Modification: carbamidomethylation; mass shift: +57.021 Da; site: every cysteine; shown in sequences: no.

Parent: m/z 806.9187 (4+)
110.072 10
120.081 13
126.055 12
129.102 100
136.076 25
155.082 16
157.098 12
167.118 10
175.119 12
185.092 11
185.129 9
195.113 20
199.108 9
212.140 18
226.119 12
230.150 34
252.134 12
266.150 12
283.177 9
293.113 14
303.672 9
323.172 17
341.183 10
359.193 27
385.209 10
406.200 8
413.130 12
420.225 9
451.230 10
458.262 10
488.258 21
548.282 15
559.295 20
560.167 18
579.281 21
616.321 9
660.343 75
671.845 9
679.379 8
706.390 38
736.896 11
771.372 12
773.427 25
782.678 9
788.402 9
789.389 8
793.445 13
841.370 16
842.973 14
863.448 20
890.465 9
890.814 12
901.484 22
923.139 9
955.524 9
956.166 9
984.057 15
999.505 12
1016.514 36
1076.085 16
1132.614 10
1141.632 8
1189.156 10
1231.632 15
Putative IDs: {"TKEVYELLDS[Phospho]PGKVLLQSKDQITAGNAAR": 0.98}
Modified residues: phosphorylation on S10 | Share of listed intensity explained: 51% | Source protein: Bifunctional phosphoribosylaminoimidazole carboxylase/phosphoribosylaminoimidazole succinocarboxamide synthetase (PAICS, P22234) | Measured neutral mass: 3223.646 Da
Fragment assignments: {"175.119": "y1 +R", "488.258": "y5", "559.295": "y6 +A", "660.343": "y7 +T", "773.427": "y8 +I", "901.484": "y9 +Q", "1016.514": "y10 +D", "1231.632": "y12 +SK", "616.321": "y12²⁺", "736.896": "y14²⁺ +LQ", "793.445": "y15²⁺ +L", "842.973": "y16²⁺ +V", "984.057": "y19²⁺ +PGK", "923.139": "y25³⁺", "956.166": "y26³⁺ +V", "230.150": "b2 +TK", "359.193": "b3 +E", "458.262": "b4 +V", "863.448": "b7 +YEL", "671.845": "y13-NH3²⁺", "1076.085": "y21-H3PO4²⁺", "1132.614": "y22-H3PO4²⁺", "1189.156": "y23-H3PO4²⁺", "212.140": "b2-H2O", "341.183": "b3-H2O", "155.082": "internal PG", "283.177": "internal PGK", "293.113": "internal YE", "406.200": "internal YEL", "136.076": "immonium Y"}

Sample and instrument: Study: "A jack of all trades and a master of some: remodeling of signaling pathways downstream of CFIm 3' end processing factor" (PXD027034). Organism: Homo sapiens. Sample conditions: material: cultured cells (cell line). Run on Q Exactive HF.